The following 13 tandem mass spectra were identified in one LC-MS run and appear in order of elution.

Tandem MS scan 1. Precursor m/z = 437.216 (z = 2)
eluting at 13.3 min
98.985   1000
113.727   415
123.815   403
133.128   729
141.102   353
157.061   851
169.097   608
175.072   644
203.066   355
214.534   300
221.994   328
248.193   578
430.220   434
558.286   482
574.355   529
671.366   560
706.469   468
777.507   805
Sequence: SDLQM[+15.9949]QK[+8.0142] [0.98]
Chemical formula: C28[13C]6H60N8[15N]2O14S | Share of listed intensity explained: 25% | Bond coverage: 3 of 6 | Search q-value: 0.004 | Protein: Probable rRNA-processing protein EBP2 (EBNA1BP2, Q99848) | Order not shown by the fragments: S1-D2, M5-K7
Fragment annotation:
y3+ 430.220
y4+ 558.286
y5+ 671.366
b2+ 203.066
a2+ 175.072

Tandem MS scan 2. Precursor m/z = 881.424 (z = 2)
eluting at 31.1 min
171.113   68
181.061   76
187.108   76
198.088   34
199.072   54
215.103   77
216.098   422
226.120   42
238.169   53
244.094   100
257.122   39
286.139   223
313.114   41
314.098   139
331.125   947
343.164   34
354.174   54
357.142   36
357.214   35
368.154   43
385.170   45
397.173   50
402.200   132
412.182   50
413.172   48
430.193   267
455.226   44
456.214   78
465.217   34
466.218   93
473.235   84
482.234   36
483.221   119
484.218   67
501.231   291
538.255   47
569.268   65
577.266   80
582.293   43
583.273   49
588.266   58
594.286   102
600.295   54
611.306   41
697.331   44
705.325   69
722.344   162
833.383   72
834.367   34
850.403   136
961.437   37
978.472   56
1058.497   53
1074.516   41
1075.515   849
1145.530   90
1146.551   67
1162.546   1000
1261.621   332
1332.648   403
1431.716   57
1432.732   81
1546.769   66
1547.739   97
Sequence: SQDVAVSPQQQQC[+125.0477]SK[+4.0251] [0.90]
Protein: Enhancer of mRNA-decapping protein 3 (EDC3, Q96F86)
Fragment annotation:
y2+ 238.169
y4+ 594.286
y5+ 722.344
y6+ 850.403
y7+ 978.472
y8+ 1075.515
y8++ 538.255
y9+ 1162.546
y10+ 1261.621
y11+ 1332.648
y12+ 1431.716
b2+ 216.098
b3+ 331.125
b4+ 430.193
b5+ 501.231
b6+ 600.295
y4-NH3+ 577.266
y5-NH3+ 705.325
y6-NH3+ 833.383
y7-NH3+ 961.437
y8-NH3+ 1058.497
y9-NH3+ 1145.530
b2-H2O+ 198.088
b2-NH3+ 199.072
b3-H2O+ 313.114
b3-NH3+ 314.098
b4-H2O+ 412.182
b4-NH3+ 413.172
b5-H2O+ 483.221
b6-H2O+ 582.293
b6-NH3+ 583.273
a4+ 402.200
a5+ 473.235
int VA 171.113
int VS 187.108
int DV 215.103
int PQ 226.120
int QD 244.094
int DVA 286.139
int QDV 343.164
int PQQ 354.174
int VAVS 357.214
int PQQQ 482.234
y12+ isotope 1432.732

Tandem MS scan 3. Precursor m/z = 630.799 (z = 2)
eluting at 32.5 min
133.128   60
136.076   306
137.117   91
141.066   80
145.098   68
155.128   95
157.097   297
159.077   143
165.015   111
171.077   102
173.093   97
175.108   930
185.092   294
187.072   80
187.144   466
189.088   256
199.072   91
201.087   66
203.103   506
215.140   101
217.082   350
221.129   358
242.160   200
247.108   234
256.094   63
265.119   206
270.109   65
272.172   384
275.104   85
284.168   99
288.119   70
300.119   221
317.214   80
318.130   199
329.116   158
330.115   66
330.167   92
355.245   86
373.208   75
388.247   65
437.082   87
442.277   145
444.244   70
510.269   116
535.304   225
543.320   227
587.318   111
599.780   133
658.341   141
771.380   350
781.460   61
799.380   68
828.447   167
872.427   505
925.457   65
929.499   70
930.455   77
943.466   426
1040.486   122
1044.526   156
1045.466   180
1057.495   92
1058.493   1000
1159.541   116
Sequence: TTDATC[+125.0477]TSLSK[+8.0142] [0.90]
Protein: F-box/LRR-repeat protein 20 (FBXL20, Q96IG2)
Fragment annotation:
y1+ 155.128
y2+ 242.160
y3+ 355.245
y4+ 442.277
y5+ 543.320
y6+ 771.380
y7+ 872.427
y8+ 943.466
y9+ 1058.493
y10+ 1159.541
b2+ 203.103
b3+ 318.130
y1-H2O+ 137.117
y8-H2O+ 925.457
y9-H2O+ 1040.486
b2-H2O+ 185.092
b3-H2O+ 300.119
a2+ 175.108
int AT-CO 145.098
int DA-CO 159.077
int TS-H2O 171.077
int AT 173.093
int DA 187.072
int TS 189.088
int TD-H2O 199.072
int TD 217.082
int TDA-H2O 270.109
int TDA 288.119
int TC[+125.0477] 330.115

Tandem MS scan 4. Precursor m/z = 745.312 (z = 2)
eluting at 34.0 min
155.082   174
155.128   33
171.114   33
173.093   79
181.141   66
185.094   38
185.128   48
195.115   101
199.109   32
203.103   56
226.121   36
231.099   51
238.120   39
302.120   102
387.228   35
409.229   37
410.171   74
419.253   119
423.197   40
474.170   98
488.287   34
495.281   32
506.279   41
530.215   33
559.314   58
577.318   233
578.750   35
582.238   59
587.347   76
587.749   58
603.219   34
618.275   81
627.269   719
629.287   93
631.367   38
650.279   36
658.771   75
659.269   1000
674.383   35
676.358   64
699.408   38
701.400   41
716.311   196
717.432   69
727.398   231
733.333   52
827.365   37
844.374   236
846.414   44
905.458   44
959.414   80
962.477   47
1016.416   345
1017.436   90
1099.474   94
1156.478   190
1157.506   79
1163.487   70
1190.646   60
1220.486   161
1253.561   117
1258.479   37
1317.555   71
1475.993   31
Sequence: TAPGM[+15.9949]GDQSGC[+125.0477]YR[+6.0201] [0.90]
Fragment annotation:
y1+ 181.141
y4+ 629.287
y5+ 716.311
y6+ 844.374
y7+ 959.414
y8+ 1016.416
y9+ 1163.487
y9++ 582.238
y10+ 1220.486
y11+ 1317.555
y11++ 659.269
b2+ 173.093
y6-NH3+ 827.365
y11-CH4SO++ 627.269
y11-H2O++ 650.279
b2-H2O+ 155.082
int APG 226.121
int PGM[+15.9949] 302.120
int PGM[+15.9949]GD 474.170

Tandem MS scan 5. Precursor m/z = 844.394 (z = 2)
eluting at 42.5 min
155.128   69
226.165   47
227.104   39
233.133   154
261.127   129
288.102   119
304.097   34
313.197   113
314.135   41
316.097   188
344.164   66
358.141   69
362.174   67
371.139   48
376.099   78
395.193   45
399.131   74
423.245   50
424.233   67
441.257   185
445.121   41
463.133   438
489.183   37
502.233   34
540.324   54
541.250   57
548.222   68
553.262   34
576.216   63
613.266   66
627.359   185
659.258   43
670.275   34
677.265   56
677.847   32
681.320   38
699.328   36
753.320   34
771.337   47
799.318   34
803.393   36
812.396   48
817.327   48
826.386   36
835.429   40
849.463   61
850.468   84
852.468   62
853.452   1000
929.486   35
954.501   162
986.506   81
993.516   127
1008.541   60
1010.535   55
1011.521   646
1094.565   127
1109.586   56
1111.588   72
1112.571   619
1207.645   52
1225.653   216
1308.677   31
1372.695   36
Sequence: SC[+125.0477]M[+15.9949]LTGTPESVQSAK[+8.0142] [0.90]
Protein: Far upstream element-binding protein 1 (FUBP1, Q96AE4)
Fragment annotation:
y1+ 155.128
y2+ 226.165
y3+ 313.197
y4+ 441.257
y5+ 540.324
y6+ 627.359
y8+ 853.452
y9+ 954.501
y10+ 1011.521
y11+ 1112.571
y12+ 1225.653
y13+ 1372.695
b2+ 316.097
b3+ 463.133
b4+ 576.216
b5+ 677.265
y4-H2O+ 423.245
y4-NH3+ 424.233
y10-H2O+ 993.516
y11-H2O+ 1094.565
y12-H2O+ 1207.645
y13-H2O++ 677.847
b3-CH4SO+ 399.131
b3-H2O+ 445.121
b5-CH4SO+ 613.266
b5-H2O+ 659.258
b7-CH4SO+ 771.337
b7-H2O+ 817.327
a2+ 288.102
a4+ 548.222
precursor-CH4SO++ 812.396
int PE 227.104
int M[+15.9949]L-CO 233.133
int M[+15.9949]L 261.127
int PES 314.135
int M[+15.9949]LT-H2O 344.164
int M[+15.9949]LT 362.174
int C[+125.0477]M[+15.9949] 376.099
int C[+125.0477]M[+15.9949]L 489.183

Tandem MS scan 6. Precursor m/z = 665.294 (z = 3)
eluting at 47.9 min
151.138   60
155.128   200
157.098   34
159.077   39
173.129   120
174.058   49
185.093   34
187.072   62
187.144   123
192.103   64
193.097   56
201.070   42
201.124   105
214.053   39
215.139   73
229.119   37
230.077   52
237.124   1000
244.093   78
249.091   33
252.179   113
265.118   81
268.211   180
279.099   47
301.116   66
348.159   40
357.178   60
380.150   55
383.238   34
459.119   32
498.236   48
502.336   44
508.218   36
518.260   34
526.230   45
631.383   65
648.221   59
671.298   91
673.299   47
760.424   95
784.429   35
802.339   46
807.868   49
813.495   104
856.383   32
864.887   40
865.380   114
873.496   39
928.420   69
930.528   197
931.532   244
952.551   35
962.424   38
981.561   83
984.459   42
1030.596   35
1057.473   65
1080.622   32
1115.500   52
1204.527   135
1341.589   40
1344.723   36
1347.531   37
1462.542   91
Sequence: TYDATTHFETTC[+125.0477]DDIK[+8.0142] [0.90]
Protein: Rab GDP dissociation inhibitor beta (GDI2, P50395)
Fragment annotation:
y1+ 155.128
y2+ 268.211
y3+ 383.238
y7+ 928.420
y8+ 1057.473
y9+ 1204.527
y10+ 1341.589
y10++ 671.298
y13++ 807.868
y14++ 865.380
b2+ 265.118
b3+ 380.150
y14-H2O++ 856.383
a2+ 237.124
int DA-CO 159.077
int DA 187.072
int DI-CO 201.124
int DI 229.119
int YD 279.099
int C[+125.0477]DD 459.119

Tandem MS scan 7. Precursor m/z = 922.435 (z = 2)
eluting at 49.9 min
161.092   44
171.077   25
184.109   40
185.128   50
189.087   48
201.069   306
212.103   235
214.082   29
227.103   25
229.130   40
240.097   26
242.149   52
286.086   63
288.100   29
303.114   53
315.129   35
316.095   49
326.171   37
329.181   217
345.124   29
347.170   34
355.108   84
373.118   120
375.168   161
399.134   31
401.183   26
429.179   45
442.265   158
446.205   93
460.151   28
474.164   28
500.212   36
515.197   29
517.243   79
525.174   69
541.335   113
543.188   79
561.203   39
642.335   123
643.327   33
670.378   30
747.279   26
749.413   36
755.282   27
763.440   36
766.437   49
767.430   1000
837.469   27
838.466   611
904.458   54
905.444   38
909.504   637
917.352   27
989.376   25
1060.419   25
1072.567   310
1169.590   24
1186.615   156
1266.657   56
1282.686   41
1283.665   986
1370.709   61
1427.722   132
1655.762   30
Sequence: TSC[+125.0477]GSPNYAAPEVISGR[+10.0083] [0.90]
Fragment annotation:
y1+ 185.128
y2+ 242.149
y3+ 329.181
y4+ 442.265
y5+ 541.335
y6+ 670.378
y7+ 767.430
y8+ 838.466
y9+ 909.504
y10+ 1072.567
y11+ 1186.615
y12+ 1283.665
y12++ 642.335
y13+ 1370.709
y14+ 1427.722
y15+ 1655.762
b2+ 189.087
b4+ 474.164
b5+ 561.203
y7-H2O+ 749.413
y11-NH3+ 1169.590
b2-H2O+ 171.077
b3-H2O+ 399.134
b5-H2O+ 543.188
b8-H2O+ 917.352
b9-NH3+ 989.376
a2+ 161.092
int PN-CO 184.109
int PN 212.103
int PE 227.103
int C[+125.0477]G 286.086
int SC[+125.0477]-CO 288.100
int SC[+125.0477] 316.095
int PEV 326.171
int SC[+125.0477]G-H2O 355.108
int SC[+125.0477]G 373.118
int PNY 375.168
int PNYA 446.205
int SC[+125.0477]GS 460.151
int PNYAA 517.243

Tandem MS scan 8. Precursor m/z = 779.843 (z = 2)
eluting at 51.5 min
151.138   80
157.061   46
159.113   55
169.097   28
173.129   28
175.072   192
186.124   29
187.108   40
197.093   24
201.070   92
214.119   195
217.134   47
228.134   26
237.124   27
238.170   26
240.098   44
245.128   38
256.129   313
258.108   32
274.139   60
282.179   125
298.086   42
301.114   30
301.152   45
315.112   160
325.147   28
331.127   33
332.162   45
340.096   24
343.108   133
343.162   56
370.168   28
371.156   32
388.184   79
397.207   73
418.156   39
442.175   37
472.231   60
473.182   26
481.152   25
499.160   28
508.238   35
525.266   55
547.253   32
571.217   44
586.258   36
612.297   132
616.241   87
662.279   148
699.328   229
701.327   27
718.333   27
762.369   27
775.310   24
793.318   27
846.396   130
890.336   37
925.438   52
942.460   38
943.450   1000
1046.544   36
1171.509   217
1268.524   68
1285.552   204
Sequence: SSVNC[+125.0477]PFSSQDMK[+4.0251] [0.90]
Protein: ATP-dependent RNA helicase A (DHX9, Q08211)
Fragment annotation:
y1+ 151.138
y2+ 282.179
y3+ 397.207
y4+ 525.266
y5+ 612.297
y6+ 699.328
y7+ 846.396
y8+ 943.450
y8++ 472.231
y9+ 1171.509
y9++ 586.258
y10+ 1285.552
b2+ 175.072
b3+ 274.139
b4+ 388.184
b5+ 616.241
y4-NH3+ 508.238
y8-H2O+ 925.438
y10-NH3+ 1268.524
b2-H2O+ 157.061
b3-H2O+ 256.129
b4-NH3+ 371.156
int SV-CO 159.113
int SV-H2O 169.097
int VN-CO 186.124
int SV 187.108
int VN 214.119
int PF-CO 217.134
int PF 245.128
int SVN 301.152
int NC[+125.0477]-CO 315.112
int SQD 331.127
int PFS 332.162
int NC[+125.0477] 343.108
int SSQD 418.156
int VNC[+125.0477] 442.175
int PFSSQ 547.253
int PFSSQD 662.279

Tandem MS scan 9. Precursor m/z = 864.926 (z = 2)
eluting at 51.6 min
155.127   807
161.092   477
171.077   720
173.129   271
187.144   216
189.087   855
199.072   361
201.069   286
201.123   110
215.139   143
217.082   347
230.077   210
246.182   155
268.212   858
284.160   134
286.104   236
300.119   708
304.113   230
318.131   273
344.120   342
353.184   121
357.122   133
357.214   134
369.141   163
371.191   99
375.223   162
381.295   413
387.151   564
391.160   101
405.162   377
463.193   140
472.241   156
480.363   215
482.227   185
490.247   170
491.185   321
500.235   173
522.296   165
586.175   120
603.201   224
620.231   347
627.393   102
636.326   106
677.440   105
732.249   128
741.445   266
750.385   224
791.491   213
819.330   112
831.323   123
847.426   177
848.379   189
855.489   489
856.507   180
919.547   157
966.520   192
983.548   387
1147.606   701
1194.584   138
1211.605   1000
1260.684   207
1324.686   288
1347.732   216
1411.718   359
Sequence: TSESLC[+125.0477]QNNM[+15.9949]VILK[+8.0142] [0.90]
Protein: Exportin-1 (XPO1, O14980)
Fragment annotation:
y1+ 155.127
y2+ 268.212
y3+ 381.295
y4+ 480.363
y5+ 627.393
y6+ 741.445
y7+ 855.489
y8+ 983.548
y9+ 1211.605
y10+ 1324.686
y11+ 1411.718
b2+ 189.087
b3+ 318.131
b4+ 405.162
y6-CH4SO+ 677.440
y7-CH4SO+ 791.491
y8-CH4SO+ 919.547
y8-NH3+ 966.520
y9-CH4SO+ 1147.606
y9-NH3+ 1194.584
y10-CH4SO+ 1260.684
b2-H2O+ 171.077
b3-H2O+ 300.119
b4-H2O+ 387.151
b5-H2O+ 500.235
a2+ 161.092
int SL-CO 173.129
int SE-H2O 199.072
int SL 201.123
int SE 217.082
int SES-H2O 286.104
int SES 304.113
int C[+125.0477]Q 357.122

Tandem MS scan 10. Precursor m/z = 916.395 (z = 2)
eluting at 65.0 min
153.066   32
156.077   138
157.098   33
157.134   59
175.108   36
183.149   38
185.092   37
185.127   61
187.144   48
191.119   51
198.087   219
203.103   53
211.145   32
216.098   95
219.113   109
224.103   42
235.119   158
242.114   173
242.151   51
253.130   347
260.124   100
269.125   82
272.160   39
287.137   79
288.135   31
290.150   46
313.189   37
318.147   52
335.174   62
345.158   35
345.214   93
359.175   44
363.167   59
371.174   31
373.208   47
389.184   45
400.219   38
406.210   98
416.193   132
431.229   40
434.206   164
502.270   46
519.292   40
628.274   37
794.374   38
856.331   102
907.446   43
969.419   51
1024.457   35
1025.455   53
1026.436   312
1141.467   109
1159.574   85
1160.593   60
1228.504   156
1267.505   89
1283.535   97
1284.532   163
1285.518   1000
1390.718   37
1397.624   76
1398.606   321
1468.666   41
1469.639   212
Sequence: GSAFAIGSDGLC[+125.0477]C[+125.0477]QSR[+10.0083] [0.90]
Protein: ATP-dependent RNA helicase DDX1 (DDX1, Q92499)
Fragment annotation:
y1+ 185.127
y2+ 272.160
y3+ 400.219
y4+ 628.274
y5+ 856.331
y6+ 969.419
y7+ 1026.436
y8+ 1141.467
y9+ 1228.504
y10+ 1285.518
y11+ 1398.606
y12+ 1469.639
b3+ 216.098
b4+ 363.167
b5+ 434.206
y10-H2O+ 1267.505
b3-H2O+ 198.087
b4-H2O+ 345.158
b5-H2O+ 416.193
a4+ 335.174
a5+ 406.210
int AF-CO 191.119
int AF 219.113
int AIG 242.151
int AFA 290.150

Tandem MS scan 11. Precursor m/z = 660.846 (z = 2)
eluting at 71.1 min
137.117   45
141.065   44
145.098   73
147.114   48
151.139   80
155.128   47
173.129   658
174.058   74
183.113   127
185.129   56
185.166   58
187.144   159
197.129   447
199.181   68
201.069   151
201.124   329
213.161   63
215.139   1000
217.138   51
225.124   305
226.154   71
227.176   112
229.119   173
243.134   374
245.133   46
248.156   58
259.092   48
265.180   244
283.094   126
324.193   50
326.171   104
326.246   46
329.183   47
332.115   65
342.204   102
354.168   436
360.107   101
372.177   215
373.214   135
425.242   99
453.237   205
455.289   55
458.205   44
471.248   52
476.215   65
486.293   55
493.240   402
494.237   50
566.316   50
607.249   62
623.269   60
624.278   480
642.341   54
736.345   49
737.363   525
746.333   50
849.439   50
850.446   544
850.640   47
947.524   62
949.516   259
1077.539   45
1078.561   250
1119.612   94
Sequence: ELEVLLMC[+125.0477]NK[+4.0251] [0.90]
Protein: Large ribosomal subunit protein eL32 (RPL32, P62910)
Fragment annotation:
y1+ 151.139
y2+ 265.180
y3+ 493.240
y4+ 624.278
y5+ 737.363
y6+ 850.446
y7+ 949.516
y8+ 1078.561
b2+ 243.134
b3+ 372.177
b4+ 471.248
y2-NH3+ 248.156
y3-NH3+ 476.215
y4-NH3+ 607.249
b2-H2O+ 225.124
b3-H2O+ 354.168
b4-H2O+ 453.237
b5-H2O+ 566.316
a2+ 215.139
int VL-CO 185.166
int LL-CO 199.181
int EV-CO 201.124
int VL 213.161
int LM-CO 217.138
int LL 227.176
int EV 229.119
int LM 245.133
int LEV-H2O 324.193
int VLL 326.246
int LEV 342.204
int MC[+125.0477] 360.107
int LEVL 455.289

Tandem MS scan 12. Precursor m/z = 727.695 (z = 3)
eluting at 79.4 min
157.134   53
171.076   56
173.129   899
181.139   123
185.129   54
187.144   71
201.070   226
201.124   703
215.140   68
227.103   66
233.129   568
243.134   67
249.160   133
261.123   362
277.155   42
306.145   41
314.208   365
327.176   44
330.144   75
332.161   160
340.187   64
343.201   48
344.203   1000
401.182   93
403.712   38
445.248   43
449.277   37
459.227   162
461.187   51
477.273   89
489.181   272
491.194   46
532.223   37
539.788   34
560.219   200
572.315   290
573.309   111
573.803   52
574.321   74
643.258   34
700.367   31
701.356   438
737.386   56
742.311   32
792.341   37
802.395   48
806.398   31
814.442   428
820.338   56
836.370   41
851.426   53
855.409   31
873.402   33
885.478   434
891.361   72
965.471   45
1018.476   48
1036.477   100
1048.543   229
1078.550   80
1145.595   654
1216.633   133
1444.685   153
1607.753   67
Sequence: TVLYPYC[+125.0477]APYALELDYR[+6.0201] [0.90]
Protein: 2',5'-phosphodiesterase 12 (PDE12, Q6L8Q7)
Fragment annotation:
y1+ 181.139
y2+ 344.203
y3+ 459.227
y4+ 572.315
y5+ 701.356
y6+ 814.442
y7+ 885.478
y8+ 1048.543
y9+ 1145.595
y10+ 1216.633
y11+ 1444.685
y12+ 1607.753
b2+ 201.124
b3+ 314.208
b4+ 477.273
b5+ 574.321
b6+ 737.386
b8+ 1036.477
y2-NH3+ 327.176
b8-H2O+ 1018.476
a2+ 173.129
a4+ 449.277
int AL-CO 157.134
int AL 185.129
int LE-CO 215.140
int YP-CO 233.129
int LE 243.134
int LY-CO 249.160
int YP 261.123
int LY 277.155
int APY 332.161
int PYAL 445.248
int PYC[+125.0477] 489.181
int PYC[+125.0477]A 560.219
int PYC[+125.0477]APY 820.338

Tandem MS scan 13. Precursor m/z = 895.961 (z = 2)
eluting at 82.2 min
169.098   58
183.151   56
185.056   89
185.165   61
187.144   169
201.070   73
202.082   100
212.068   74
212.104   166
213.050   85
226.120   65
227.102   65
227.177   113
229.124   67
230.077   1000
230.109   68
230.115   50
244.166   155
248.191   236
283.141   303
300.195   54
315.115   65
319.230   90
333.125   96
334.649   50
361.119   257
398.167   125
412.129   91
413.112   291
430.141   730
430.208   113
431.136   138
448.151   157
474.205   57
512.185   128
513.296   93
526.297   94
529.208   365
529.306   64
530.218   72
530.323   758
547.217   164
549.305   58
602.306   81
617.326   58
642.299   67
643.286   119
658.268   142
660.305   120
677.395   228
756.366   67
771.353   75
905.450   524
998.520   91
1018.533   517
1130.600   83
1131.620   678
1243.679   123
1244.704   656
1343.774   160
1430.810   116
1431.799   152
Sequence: DNMSVILIC[+125.0477]FPNAPK[+4.0251] [0.90]
Protein: Protein phosphatase 1A (PPM1A, P35813)
Fragment annotation:
y2+ 248.191
y3+ 319.230
y5+ 530.323
y6+ 677.395
y7+ 905.450
y8+ 1018.533
y9+ 1131.620
y10+ 1244.704
y11+ 1343.774
y12+ 1430.810
b2+ 230.077
b3+ 361.119
b4+ 448.151
b5+ 547.217
b6+ 660.305
y5-NH3+ 513.296
b2-H2O+ 212.068
b2-NH3+ 213.050
b4-H2O+ 430.141
b5-H2O+ 529.208
b6-H2O+ 642.299
b7-NH3+ 756.366
a2+ 202.082
a3+ 333.125
int AP 169.098
int PN 212.104
int IL 227.177
int PNA 283.141
int SVI 300.195
int FPNA 430.208
int LIC[+125.0477]F 602.306

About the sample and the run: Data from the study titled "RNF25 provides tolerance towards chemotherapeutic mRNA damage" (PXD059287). The sample material stems from Homo sapiens. Sample details: strain: HAP1; material: cells; dose: 5 µM; time: 4 hours; extract: diGly (ubiquitin remnant) peptide enrichment. Proteins were digested with trypsin. For these measurements the instrument was Q Exactive Plus and fragmentation was done by HCD.